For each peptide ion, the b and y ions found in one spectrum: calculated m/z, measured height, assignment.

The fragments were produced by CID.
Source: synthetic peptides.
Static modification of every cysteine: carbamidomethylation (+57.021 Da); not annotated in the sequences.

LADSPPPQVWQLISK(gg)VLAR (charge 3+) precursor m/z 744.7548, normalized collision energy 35
peak 246.16 I=40 = y2; peak 300.16 I=60 = b3; peak 359.24 I=50 = y3; peak 387.19 I=190 = b4; peak 394.24 I=20 = y6(2+); peak 450.78 I=20 = y7(2+); peak 458.31 I=40 = y4; peak 484.24 I=50 = b5;
peak 507.33 I=20 = y8(2+); peak 571.36 I=10 = y9(2+); peak 581.29 I=20 = b6; peak 664.40 I=50 = y10(2+); peak 700.45 I=40 = y5; peak 713.93 I=20 = y11(2+); peak 777.96 I=30 = y12(2+); peak 787.48 I=110 = y6;
peak 826.49 I=80 = y13(2+); peak 887.98 I=20 = b15(2+); peak 900.56 I=50 = y7; peak 905.47 I=20 = b9; peak 937.51 I=10 = b16(2+); peak 994.05 I=30 = b17(2+); peak 1013.65 I=20 = y8; peak 1024.57 I=999 = y17(2+);
peak 1029.57 I=40 = b18(2+); peak 1060.09 I=40 = y18(2+)

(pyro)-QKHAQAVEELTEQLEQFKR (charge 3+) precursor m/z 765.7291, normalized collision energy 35
peak 303.21 I=46 = y2; peak 448.23 I=116 = b4; peak 450.28 I=93 = y3; peak 474.77 I=46 = y7(2+); peak 539.29 I=46 = y8(2+); peak 559.29 I=93 = b10(2+); peak 576.29 I=116 = b5; peak 578.34 I=186 = y4;
peak 589.81 I=93 = y9(2+); peak 609.81 I=46 = b11(2+); peak 646.35 I=70 = y10(2+); peak 647.33 I=116 = b6; peak 674.33 I=70 = b12(2+); peak 707.38 I=325 = y5; peak 710.88 I=93 = y11(2+); peak 738.36 I=93 = b13(2+);
peak 746.39 I=116 = b7; peak 775.40 I=70 = y12(2+); peak 794.90 I=46 = b14(2+); peak 820.47 I=209 = y6; peak 824.93 I=256 = y13(2+); peak 859.42 I=46 = b15(2+); peak 860.45 I=534 = y14(2+); peak 875.44 I=70 = b8;
peak 923.45 I=23 = b16(2+); peak 924.48 I=488 = y15(2+); peak 948.53 I=186 = y7; peak 960.00 I=999 = y16(2+); peak 996.99 I=23 = b17(2+); peak 1004.48 I=93 = b9; peak 1028.53 I=418 = y17(2+); peak 1061.03 I=70 = b18(2+);
peak 1077.57 I=116 = y8; peak 1117.56 I=93 = b10; peak 1178.62 I=116 = y9; peak 1218.61 I=46 = b11; peak 1347.65 I=23 = b12

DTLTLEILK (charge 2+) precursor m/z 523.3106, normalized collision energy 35
peak 217.08 I=242 = b2; peak 260.20 I=61 = y2; peak 330.17 I=121 = b3; peak 358.73 I=212 = y6(2+); peak 373.28 I=61 = y3; peak 415.27 I=182 = y7(2+); peak 431.21 I=272 = b4; peak 465.80 I=91 = y8(2+);
peak 502.32 I=303 = y4; peak 544.30 I=61 = b5; peak 615.41 I=394 = y5; peak 673.34 I=61 = b6; peak 716.46 I=999 = y6; peak 786.42 I=91 = b7; peak 829.54 I=818 = y7; peak 899.51 I=212 = b8

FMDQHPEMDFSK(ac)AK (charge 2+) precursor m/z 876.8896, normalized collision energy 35
peak 388.26 I=10 = y3; peak 394.14 I=20 = b3; peak 475.29 I=30 = y4; peak 522.20 I=20 = b4; peak 547.76 I=20 = y9(2+); peak 616.29 I=40 = y10(2+); peak 622.36 I=130 = y5; peak 659.26 I=310 = b5;
peak 680.32 I=40 = y11(2+); peak 737.38 I=100 = y6; peak 756.31 I=20 = b6; peak 803.84 I=50 = b13(2+); peak 868.42 I=140 = y7; peak 885.36 I=20 = b7; peak 997.47 I=30 = y8; peak 1016.40 I=20 = b8;
peak 1094.52 I=999 = y9; peak 1131.42 I=110 = b9; peak 1231.58 I=100 = y10; peak 1278.49 I=30 = b10; peak 1365.52 I=10 = b11; peak 1535.63 I=30 = b12; peak 1606.67 I=30 = b13

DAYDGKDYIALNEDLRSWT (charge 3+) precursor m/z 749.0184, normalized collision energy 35
peak 306.14 I=10 = y2; peak 393.18 I=30 = y3; peak 510.74 I=20 = y8(2+); peak 521.23 I=30 = b9(2+); peak 549.28 I=90 = y4; peak 556.75 I=110 = b10(2+); peak 567.28 I=30 = y9(2+); peak 602.80 I=20 = y10(2+);
peak 613.29 I=110 = b11(2+); peak 650.28 I=20 = b6; peak 659.34 I=40 = y11(2+); peak 662.36 I=50 = y5; peak 670.31 I=30 = b12(2+); peak 734.83 I=30 = b13(2+); peak 777.39 I=60 = y6; peak 792.35 I=70 = b14(2+);
peak 848.89 I=150 = b15(2+); peak 906.43 I=40 = y7; peak 926.94 I=999 = b16(2+); peak 928.37 I=390 = b8; peak 948.46 I=20 = y16(2+); peak 970.46 I=679 = b17(2+); peak 1020.47 I=50 = y8; peak 1029.99 I=20 = y17(2+);
peak 1041.45 I=70 = b9; peak 1063.49 I=539 = b18(2+); peak 1065.51 I=20 = y18(2+); peak 1112.49 I=120 = b10; peak 1225.57 I=40 = b11

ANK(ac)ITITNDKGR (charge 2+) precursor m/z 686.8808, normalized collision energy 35
peak 232.14 I=30 = y2; peak 342.21 I=30 = b6(2+); peak 345.68 I=10 = y6(2+); peak 356.19 I=549 = b3; peak 360.24 I=230 = y3; peak 452.75 I=20 = y8(2+); peak 469.28 I=110 = b4; peak 475.26 I=50 = y4;
peak 507.27 I=10 = b9(2+); peak 509.29 I=20 = y9(2+); peak 570.32 I=60 = b5; peak 571.31 I=30 = b10(2+); peak 589.31 I=110 = y5; peak 594.34 I=260 = y10(2+); peak 599.82 I=20 = b11(2+); peak 651.36 I=120 = y11(2+);
peak 690.35 I=20 = y6; peak 784.46 I=20 = b7; peak 803.44 I=240 = y7; peak 898.50 I=10 = b8; peak 904.48 I=999 = y8; peak 1013.53 I=70 = b9; peak 1017.57 I=370 = y9; peak 1141.62 I=20 = b10;
peak 1187.67 I=30 = y10; peak 1198.64 I=20 = b11

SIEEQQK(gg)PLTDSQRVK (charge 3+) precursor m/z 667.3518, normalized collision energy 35
peak 201.12 I=50 = b2; peak 309.19 I=60 = y5(2+); peak 330.17 I=50 = b3; peak 366.70 I=20 = y6(2+); peak 402.28 I=10 = y3; peak 417.23 I=50 = y7(2+); peak 459.21 I=40 = b4; peak 473.77 I=10 = y8(2+);
peak 522.30 I=400 = y9(2+); peak 527.76 I=10 = b8(2+); peak 530.34 I=20 = y4; peak 584.30 I=10 = b9(2+); peak 587.27 I=70 = b5; peak 617.37 I=80 = y5; peak 634.83 I=50 = b10(2+); peak 643.36 I=310 = y10(2+);
peak 707.39 I=210 = y11(2+); peak 715.33 I=50 = b6; peak 732.40 I=70 = y6; peak 771.42 I=310 = y12(2+); peak 833.45 I=40 = y7; peak 835.94 I=420 = y13(2+); peak 877.94 I=20 = b14(2+); peak 900.47 I=999 = y14(2+);
peak 927.47 I=50 = b15(2+); peak 946.53 I=10 = y8; peak 957.46 I=80 = b7; peak 1043.58 I=60 = y9; peak 1054.52 I=10 = b8

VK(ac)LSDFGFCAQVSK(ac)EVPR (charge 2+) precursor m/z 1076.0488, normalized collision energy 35
peak 371.24 I=110 = y3; peak 383.27 I=70 = b3; peak 470.30 I=20 = b4; peak 500.28 I=160 = y4; peak 585.32 I=60 = b5; peak 670.39 I=200 = y5; peak 732.39 I=100 = b6; peak 757.42 I=999 = y6;
peak 789.41 I=50 = b7; peak 841.40 I=20 = y14(2+); peak 856.49 I=370 = y7; peak 884.92 I=10 = y15(2+); peak 890.93 I=10 = b15(2+); peak 936.48 I=160 = b8; peak 941.46 I=230 = y16(2+); peak 984.55 I=270 = y8;
peak 988.99 I=20 = b17(2+); peak 1026.51 I=50 = y17(2+); peak 1055.58 I=350 = y9; peak 1096.51 I=60 = b9; peak 1167.55 I=90 = b10; peak 1215.61 I=480 = y10; peak 1295.61 I=160 = b11; peak 1362.68 I=180 = y11;
peak 1394.68 I=390 = b12; peak 1419.70 I=480 = y12; peak 1481.71 I=60 = b13; peak 1566.77 I=210 = y13; peak 1651.81 I=80 = b14; peak 1681.80 I=70 = y14; peak 1768.83 I=160 = y15; peak 1780.86 I=100 = b15;
peak 1879.93 I=320 = b16; peak 1881.92 I=200 = y16; peak 1976.98 I=10 = b17

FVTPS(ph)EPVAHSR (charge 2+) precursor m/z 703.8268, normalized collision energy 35
peak 247.14 I=60 = b2; peak 262.15 I=40 = y2; peak 333.69 I=40 = y6(2+); peak 348.19 I=120 = b3; peak 398.21 I=40 = y7(2+); peak 399.21 I=90 = y3; peak 445.24 I=30 = b4; peak 470.25 I=70 = y4;
peak 481.71 I=999 = y8(2+); peak 530.23 I=480 = y9(2+); peak 573.26 I=50 = b10(2+); peak 580.76 I=200 = y10(2+); peak 612.24 I=20 = b5; peak 616.77 I=20 = b11(2+); peak 630.29 I=50 = y11(2+); peak 666.37 I=190 = y6;
peak 741.29 I=20 = b6; peak 795.41 I=80 = y7; peak 962.41 I=70 = y8; peak 1008.44 I=50 = b9; peak 1059.46 I=130 = y9; peak 1145.50 I=30 = b10; peak 1160.51 I=20 = y10; peak 1232.53 I=30 = b11

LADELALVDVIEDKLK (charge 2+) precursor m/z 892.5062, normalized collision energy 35
peak 260.20 I=20 = y2; peak 300.16 I=80 = b3; peak 388.29 I=180 = y3; peak 429.20 I=140 = b4; peak 480.27 I=50 = y8(2+); peak 503.32 I=160 = y4; peak 529.81 I=20 = y9(2+); peak 542.28 I=110 = b5;
peak 586.35 I=70 = y10(2+); peak 613.32 I=250 = b6; peak 621.87 I=60 = y11(2+); peak 632.36 I=310 = y5; peak 678.41 I=160 = y12(2+); peak 726.40 I=220 = b7; peak 742.93 I=200 = y13(2+); peak 745.45 I=470 = y6;
peak 762.91 I=80 = b14(2+); peak 800.45 I=230 = y14(2+); peak 819.45 I=80 = b15(2+); peak 825.47 I=240 = b8; peak 835.96 I=490 = y15(2+); peak 844.51 I=999 = y7

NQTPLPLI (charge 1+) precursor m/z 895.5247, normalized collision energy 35
peak 342.24 I=320 = y3; peak 344.16 I=120 = b3; peak 441.21 I=10 = b4; peak 455.32 I=20 = y4; peak 552.38 I=999 = y5; peak 554.29 I=350 = b5; peak 651.35 I=90 = b6; peak 653.42 I=180 = y6;
peak 764.43 I=599 = b7; peak 781.48 I=30 = y7

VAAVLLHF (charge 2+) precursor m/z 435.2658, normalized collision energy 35
peak 166.09 I=210 = y1; peak 171.11 I=360 = b2; peak 242.15 I=170 = b3; peak 265.16 I=20 = y4(2+); peak 303.15 I=120 = y2; peak 341.22 I=270 = b4; peak 350.21 I=60 = y6(2+); peak 352.73 I=370 = b7(2+);
peak 385.73 I=30 = y7(2+); peak 416.23 I=260 = y3; peak 454.30 I=190 = b5; peak 529.31 I=410 = y4; peak 567.39 I=90 = b6; peak 628.38 I=220 = y5; peak 699.42 I=999 = y6; peak 704.45 I=390 = b7;
peak 770.46 I=80 = y7

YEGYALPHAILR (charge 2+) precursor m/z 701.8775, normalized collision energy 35
peak 288.20 I=111 = y2; peak 293.11 I=111 = b2; peak 350.13 I=222 = b3; peak 353.72 I=111 = y6(2+); peak 466.22 I=55 = b8(2+); peak 472.32 I=166 = y4; peak 501.74 I=111 = b9(2+); peak 513.20 I=55 = b4;
peak 527.31 I=222 = y9(2+); peak 555.82 I=833 = y10(2+); peak 558.28 I=111 = b10(2+); peak 584.24 I=111 = b5; peak 609.38 I=166 = y5; peak 614.82 I=111 = b11(2+); peak 620.35 I=389 = y11(2+); peak 706.44 I=999 = y6;
peak 819.52 I=666 = y7; peak 890.56 I=666 = y8; peak 931.43 I=166 = b8; peak 1002.47 I=389 = b9; peak 1053.62 I=111 = y9; peak 1110.64 I=278 = y10; peak 1115.55 I=55 = b10; peak 1228.64 I=55 = b11

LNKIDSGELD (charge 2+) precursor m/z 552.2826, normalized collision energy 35
peak 228.13 I=210 = b2; peak 247.13 I=300 = y2; peak 292.67 I=130 = b5(2+); peak 356.23 I=160 = b3; peak 364.70 I=20 = b7(2+); peak 376.17 I=30 = y3; peak 429.22 I=240 = b8(2+); peak 433.19 I=90 = y4;
peak 438.72 I=80 = y8(2+); peak 469.31 I=300 = b4; peak 485.76 I=919 = b9(2+); peak 495.74 I=150 = y9(2+); peak 520.22 I=529 = y5; peak 584.34 I=629 = b5; peak 635.25 I=230 = y6; peak 671.37 I=360 = b6;
peak 728.39 I=130 = b7; peak 748.34 I=270 = y7; peak 857.44 I=999 = b8; peak 876.43 I=480 = y8; peak 970.52 I=130 = b9; peak 990.47 I=100 = y9